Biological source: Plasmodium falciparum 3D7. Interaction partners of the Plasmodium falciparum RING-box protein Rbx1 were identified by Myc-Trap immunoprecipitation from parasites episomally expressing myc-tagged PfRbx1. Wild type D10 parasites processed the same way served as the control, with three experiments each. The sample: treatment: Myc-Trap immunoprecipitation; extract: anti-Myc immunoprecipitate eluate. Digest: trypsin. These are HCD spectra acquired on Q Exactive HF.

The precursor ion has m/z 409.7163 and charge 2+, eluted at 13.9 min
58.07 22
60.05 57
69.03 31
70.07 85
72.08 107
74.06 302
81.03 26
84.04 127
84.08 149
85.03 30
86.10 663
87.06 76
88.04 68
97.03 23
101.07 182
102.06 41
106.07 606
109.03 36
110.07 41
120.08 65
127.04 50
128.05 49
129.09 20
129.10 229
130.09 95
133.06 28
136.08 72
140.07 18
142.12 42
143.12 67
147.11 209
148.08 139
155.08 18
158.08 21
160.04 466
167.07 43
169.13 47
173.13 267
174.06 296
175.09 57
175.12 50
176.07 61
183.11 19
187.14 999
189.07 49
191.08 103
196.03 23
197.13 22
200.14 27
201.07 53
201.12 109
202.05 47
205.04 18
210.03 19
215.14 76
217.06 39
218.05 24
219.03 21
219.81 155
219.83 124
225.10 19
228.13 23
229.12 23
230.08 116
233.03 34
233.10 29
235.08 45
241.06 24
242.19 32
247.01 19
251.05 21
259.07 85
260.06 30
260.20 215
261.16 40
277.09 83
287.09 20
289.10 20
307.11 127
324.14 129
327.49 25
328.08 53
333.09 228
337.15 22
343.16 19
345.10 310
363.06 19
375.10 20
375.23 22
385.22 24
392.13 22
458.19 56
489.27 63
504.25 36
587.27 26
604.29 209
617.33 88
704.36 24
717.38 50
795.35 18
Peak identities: y1 +K (147.11), y3 +LD (375.23), y4 +N (489.27), y5 +D (604.29), y6 +I (717.38), b2 +TI (215.14), y1-H2O (129.10), y1-NH3 (130.09), y5-NH3 (587.27), b2-H2O (197.13), a1 (74.06), a2 (187.14), internal IDN (343.16), internal DNLD (458.19), immonium K-NH3 (84.08), immonium L/I (86.10), immonium N (87.06), immonium D (88.04)
Call: TIDNLDK 85%; TIDNDLK 10%
These differ by one swap of neighbours.
Modifications: none
Formula: C34H59N9O14
Calculated monoisotopic mass: 817.4181 Da
Error: -0.1 ppm
Bond coverage: 5 of 6
Species: Plasmodium falciparum